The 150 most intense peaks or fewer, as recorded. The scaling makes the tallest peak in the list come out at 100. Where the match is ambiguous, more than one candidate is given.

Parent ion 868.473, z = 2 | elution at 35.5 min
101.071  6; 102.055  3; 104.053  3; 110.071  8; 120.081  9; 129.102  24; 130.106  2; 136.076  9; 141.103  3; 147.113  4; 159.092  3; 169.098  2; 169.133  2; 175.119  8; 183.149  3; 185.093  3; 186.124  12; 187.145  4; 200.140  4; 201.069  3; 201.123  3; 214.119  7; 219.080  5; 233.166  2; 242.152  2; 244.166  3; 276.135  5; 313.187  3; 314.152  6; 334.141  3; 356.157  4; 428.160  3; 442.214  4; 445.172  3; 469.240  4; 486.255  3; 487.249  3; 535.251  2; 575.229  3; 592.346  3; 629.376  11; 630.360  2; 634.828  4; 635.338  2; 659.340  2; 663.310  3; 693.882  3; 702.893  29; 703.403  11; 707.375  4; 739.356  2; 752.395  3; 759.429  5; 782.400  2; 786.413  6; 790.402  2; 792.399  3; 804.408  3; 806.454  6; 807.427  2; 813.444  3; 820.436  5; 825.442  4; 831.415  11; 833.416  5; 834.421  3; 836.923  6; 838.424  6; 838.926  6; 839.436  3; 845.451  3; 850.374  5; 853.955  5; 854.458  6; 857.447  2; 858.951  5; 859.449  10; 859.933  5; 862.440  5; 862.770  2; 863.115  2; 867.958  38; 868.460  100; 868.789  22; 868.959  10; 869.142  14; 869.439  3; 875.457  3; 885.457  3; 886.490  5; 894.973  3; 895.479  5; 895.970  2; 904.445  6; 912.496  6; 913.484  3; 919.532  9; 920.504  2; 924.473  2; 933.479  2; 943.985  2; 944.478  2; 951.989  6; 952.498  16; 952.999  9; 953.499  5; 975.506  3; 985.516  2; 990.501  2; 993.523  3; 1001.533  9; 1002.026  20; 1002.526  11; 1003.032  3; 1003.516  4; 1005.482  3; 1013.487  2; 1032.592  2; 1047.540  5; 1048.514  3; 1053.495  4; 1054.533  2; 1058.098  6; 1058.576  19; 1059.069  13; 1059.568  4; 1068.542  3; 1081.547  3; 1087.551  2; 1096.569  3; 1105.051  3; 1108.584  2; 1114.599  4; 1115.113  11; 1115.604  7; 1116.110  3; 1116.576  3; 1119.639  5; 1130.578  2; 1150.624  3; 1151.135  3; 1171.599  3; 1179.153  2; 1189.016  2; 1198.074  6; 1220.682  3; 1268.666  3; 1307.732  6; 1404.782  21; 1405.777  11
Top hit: MSIPSTSLLVDSMVKK (99%)
Theoretical neutral mass: 1734.9260 Da
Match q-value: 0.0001
What each peak is:
| m/z | ion |
|---|---|
| 104.053 | imm(M) |
| 129.102 | y1-H2O |
| 130.106 | y1-H2O 13C |
| 147.113 | y1 |
| 201.069 | b2-H2O |
| 219.080 | b2 |
| 314.152 | b3-H2O |
| 486.255 | internal PSTSL |
| 592.346 | y5 |
| 693.882 | y13-H2O^2 |
| 702.893 | y13^2 |
| 707.375 | y6 |
| 759.429 | y14^2 |
| 786.413 | b15-H2O^2 |
| 806.454 | y7 |
| 859.449 | precursor-H2O^2 |
| 912.496 | b9-H2O |
| 919.532 | y8 |
| 1119.639 | y10 |
| 1220.682 | y11 |
| 1307.732 | y12 |
| 1404.782 | y13 |
| 1405.777 | y13 13C |

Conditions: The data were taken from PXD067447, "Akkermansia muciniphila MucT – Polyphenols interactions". The sample was prepared from Akkermansia muciniphila ATCC BAA-835. Sample conditions: strain: MucT (ATCC BAA-835); material: cells; medium: basal medium; treatment: vehicle control; time: 21 h. The digesting enzyme was trypsin. Note that the data were acquired on Orbitrap Exploris 480 with HCD fragmentation.